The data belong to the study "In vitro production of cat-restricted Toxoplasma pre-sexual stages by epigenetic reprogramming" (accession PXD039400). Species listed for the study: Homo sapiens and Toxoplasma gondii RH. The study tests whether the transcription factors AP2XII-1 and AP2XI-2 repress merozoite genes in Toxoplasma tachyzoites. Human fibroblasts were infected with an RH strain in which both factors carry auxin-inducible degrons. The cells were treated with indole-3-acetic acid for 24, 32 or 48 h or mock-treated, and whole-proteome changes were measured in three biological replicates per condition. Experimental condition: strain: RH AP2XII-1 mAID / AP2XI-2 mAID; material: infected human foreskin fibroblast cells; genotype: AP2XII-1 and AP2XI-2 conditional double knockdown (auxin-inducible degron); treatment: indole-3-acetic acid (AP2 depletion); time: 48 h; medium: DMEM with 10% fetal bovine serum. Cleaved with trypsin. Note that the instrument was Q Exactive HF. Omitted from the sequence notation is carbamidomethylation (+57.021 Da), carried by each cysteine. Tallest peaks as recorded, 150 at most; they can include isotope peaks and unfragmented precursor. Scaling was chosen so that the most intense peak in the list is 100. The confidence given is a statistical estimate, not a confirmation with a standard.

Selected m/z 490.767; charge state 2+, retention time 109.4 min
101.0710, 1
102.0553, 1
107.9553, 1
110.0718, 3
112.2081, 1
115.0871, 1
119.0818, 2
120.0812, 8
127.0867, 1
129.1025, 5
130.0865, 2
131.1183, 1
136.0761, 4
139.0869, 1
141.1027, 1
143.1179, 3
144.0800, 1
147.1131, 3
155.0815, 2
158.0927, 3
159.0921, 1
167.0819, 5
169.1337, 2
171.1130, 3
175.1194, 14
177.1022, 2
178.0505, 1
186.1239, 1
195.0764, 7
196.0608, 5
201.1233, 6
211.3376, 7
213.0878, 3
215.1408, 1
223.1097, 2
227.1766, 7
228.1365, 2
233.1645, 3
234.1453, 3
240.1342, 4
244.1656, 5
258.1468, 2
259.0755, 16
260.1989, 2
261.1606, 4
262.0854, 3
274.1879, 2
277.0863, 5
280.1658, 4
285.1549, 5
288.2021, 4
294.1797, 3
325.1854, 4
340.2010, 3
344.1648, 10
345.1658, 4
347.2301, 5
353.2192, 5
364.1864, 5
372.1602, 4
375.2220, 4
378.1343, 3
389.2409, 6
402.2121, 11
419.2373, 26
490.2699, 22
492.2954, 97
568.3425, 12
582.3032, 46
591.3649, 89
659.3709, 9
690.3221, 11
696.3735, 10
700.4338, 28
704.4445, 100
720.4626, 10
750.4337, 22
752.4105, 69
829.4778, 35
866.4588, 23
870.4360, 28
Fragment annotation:
175.1194  y1
288.2021  y2
591.3649  y5
704.4445  y6
277.0863  b2
158.0927  y1-NH3
213.0878  b2-CH4SO
259.0755  b2-H2O
372.1602  b3-H2O
102.0553  a1
120.0812  imm(F)
First choice: EM[+15.9949]IVGFLR
Confidence in the match: probable
Intensity explained: 28%; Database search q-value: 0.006; Residues whose order the peaks leave open: E1-M2, V4-F6